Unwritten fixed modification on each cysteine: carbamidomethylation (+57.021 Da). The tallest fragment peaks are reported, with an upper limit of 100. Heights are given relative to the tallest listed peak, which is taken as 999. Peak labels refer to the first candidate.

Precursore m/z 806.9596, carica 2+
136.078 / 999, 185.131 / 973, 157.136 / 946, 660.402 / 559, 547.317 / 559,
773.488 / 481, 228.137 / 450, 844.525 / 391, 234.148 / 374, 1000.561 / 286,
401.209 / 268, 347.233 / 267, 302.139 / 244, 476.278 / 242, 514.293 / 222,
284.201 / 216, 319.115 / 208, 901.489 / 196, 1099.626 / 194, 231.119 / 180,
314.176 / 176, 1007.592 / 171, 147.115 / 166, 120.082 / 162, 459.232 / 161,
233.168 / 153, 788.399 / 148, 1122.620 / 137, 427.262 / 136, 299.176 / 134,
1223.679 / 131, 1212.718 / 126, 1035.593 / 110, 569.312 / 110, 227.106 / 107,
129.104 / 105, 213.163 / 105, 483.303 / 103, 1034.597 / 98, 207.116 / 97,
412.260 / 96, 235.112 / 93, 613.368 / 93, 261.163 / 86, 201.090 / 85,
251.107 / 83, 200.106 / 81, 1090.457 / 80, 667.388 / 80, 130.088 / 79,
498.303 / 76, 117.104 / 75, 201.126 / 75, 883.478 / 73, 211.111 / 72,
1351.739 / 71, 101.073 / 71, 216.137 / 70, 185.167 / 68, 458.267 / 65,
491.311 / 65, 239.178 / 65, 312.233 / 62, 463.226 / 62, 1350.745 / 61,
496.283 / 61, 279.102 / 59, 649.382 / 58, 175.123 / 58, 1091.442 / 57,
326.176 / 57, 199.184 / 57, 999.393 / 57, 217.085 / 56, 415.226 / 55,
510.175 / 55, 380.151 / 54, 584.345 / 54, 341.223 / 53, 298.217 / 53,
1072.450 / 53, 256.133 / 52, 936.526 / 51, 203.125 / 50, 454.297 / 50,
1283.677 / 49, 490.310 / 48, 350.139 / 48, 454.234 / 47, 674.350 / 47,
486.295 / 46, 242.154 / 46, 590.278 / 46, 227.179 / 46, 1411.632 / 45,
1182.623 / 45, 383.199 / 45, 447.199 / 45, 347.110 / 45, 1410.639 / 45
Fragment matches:
| m/z | ion |
|---|---|
| 175.123 | y(1) |
| 302.139 | b(3) |
| 383.199 | b(4)-H2O |
| 401.209 | b(4) |
| 486.295 | a(5) |
| 496.283 | b(5)-H2O |
| 514.293 | b(5) |
| 613.368 | b(6) |
| 674.350 | y(6) |
| 788.399 | y(7) |
| 883.478 | y(8)-H2O |
| 901.489 | y(8) |
| 1000.561 | y(9) |
| 1099.626 | y(10) |
| 1122.620 | b(11)-NH3 |
| 1212.718 | y(11) |
Proposed sequence: SDVVLVVINAEEGIR
Match confidence: 0.90
Modified residues: none; Precursor error: +13.3 ppm; Cleavages seen: 8 of 14; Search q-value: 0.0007; Species: Brochothrix thermosphacta

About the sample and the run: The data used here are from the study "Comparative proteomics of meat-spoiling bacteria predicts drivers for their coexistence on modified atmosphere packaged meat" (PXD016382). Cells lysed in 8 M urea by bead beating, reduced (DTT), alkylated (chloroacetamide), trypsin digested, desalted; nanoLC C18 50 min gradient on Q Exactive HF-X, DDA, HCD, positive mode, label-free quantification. Experimental condition: material: bacterial cells; medium: meat simulation medium; time: exponential growth phase. Digestion of the proteins employed trypsin. Peptides were fragmented with HCD and the spectra were recorded on Q Exactive HF-X.